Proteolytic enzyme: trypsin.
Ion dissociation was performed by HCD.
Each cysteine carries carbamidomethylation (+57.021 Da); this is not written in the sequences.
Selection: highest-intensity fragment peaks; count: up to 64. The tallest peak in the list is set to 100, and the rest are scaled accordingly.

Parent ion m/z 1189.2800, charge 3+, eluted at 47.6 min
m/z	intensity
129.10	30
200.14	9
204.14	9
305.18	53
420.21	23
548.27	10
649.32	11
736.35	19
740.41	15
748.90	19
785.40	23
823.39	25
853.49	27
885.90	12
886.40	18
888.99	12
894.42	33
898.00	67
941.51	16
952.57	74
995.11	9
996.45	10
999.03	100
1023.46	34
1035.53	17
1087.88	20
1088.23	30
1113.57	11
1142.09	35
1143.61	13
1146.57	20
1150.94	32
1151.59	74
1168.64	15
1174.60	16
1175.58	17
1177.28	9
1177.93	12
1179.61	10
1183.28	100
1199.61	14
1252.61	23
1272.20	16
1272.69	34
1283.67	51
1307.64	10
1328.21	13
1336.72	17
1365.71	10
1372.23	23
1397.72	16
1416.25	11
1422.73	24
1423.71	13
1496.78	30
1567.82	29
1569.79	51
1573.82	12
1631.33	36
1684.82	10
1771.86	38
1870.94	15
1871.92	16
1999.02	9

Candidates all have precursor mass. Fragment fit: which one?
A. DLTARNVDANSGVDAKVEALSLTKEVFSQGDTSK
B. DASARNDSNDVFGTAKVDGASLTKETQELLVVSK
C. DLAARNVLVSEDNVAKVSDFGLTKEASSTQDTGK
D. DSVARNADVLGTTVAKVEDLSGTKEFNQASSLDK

DLAARNVLVSEDNVAKVSDFGLTKEASSTQDTGK, choice C.

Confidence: high, 99%
Peak labels: 1183.28 p-H2O+++, 999.03 b19++, 952.57 b9, 898.00 b17++, 305.18 y3, 1283.67 b12, 1569.79 y15, 1771.86 y17, 1631.33 b31++, 1142.09 y22++, 1023.46 y10, 894.42 y9, 1150.94 y33+++, 1496.78 b14, 129.10 y1-H2O, 1567.82 b15, 853.49 b8, 823.39 y8, 1422.73 y14, 1372.23 b26++, 1252.61 y12, 420.21 y4, 785.40 y15++, 748.90 b14++, 736.35 y7, 1035.53 y20++, 1336.72 b25++, 1272.20 b24++, 1397.72 b13, 941.51 b18++, 740.41 b7, 1870.94 y18, 1168.64 b11, 1199.61 y23++, 1328.21 b25-NH3++, 1573.82 b30++, 888.99 b17-H2O++, 649.32 y6, 1307.64 y25++, 1365.71 y13, 548.27 y5, 1684.82 y16, 200.14 internal AK, 204.14 y2, 1999.02 y19